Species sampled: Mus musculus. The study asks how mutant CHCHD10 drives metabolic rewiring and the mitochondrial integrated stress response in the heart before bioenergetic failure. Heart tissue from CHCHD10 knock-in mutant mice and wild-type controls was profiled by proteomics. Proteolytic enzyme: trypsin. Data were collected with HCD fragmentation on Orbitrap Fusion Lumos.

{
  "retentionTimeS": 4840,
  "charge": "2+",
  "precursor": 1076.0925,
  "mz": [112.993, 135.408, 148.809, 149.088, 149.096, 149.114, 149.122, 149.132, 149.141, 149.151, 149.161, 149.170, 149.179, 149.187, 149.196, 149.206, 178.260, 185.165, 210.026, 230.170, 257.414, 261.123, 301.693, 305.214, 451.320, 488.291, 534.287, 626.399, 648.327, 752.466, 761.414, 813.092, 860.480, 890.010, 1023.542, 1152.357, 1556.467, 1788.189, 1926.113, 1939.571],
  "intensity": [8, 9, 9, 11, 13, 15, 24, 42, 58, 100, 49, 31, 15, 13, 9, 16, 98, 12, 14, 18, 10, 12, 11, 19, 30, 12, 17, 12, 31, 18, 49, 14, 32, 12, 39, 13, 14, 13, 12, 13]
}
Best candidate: (tmtpro)-NDNLVYVYNLGMK(tmtpro)
Match probability: 0.99
Lower-ranked matches: none
Formula: C85[13C]14H157N19[15N]4O27S
Monoisotopic mass: 2150.1691 Da
Mass error: +0.6 ppm
Explained intensity: 25%
Backbone bonds with an ion: 7 of 12
Observed mass: 2150.170 Da
Residues the ladder does not order: N1-D2, V7-N9, L10-M12
Ion assignments: 451.320 = y(1), 752.466 = y(4), 534.287 = b(2), 648.327 = b(3), 761.414 = b(4), 860.480 = b(5), 1023.542 = b(6), 305.214 = intact tag